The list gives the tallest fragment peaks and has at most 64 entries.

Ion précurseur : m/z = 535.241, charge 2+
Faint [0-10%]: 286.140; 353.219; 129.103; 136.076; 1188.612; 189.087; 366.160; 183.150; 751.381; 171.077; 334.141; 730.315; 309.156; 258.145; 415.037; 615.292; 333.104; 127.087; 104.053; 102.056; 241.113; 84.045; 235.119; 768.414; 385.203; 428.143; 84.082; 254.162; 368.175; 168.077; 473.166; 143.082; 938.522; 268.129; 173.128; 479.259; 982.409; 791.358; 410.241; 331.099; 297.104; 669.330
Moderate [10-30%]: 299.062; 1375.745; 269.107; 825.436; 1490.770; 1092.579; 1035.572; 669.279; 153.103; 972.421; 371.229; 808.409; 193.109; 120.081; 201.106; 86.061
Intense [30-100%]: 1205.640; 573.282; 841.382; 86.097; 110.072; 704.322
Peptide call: PMHMPRMP(ox)G
Confidence in the match: 55%
Competing matches: PMHMPRM(ox)PG [40%]
Protein match: Enamelin (ENAM, Q9NRM1) | Observed mass: 1068.467 Da
Peak labels for the first candidate:
y2	189.087
y5	573.282
y6	704.322
y7	841.382
y8	972.421
b3	366.160
y2-H2O	171.077
a2	201.106
MPR internal	385.203
immonium M	104.053
immonium H	110.072

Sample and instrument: Origin (species): Homo sapiens. Recorded for this sample: material: tooth enamel (archaeological remains). The analysis was done without digesting the sample with a protease. These spectra were measured on Q Exactive.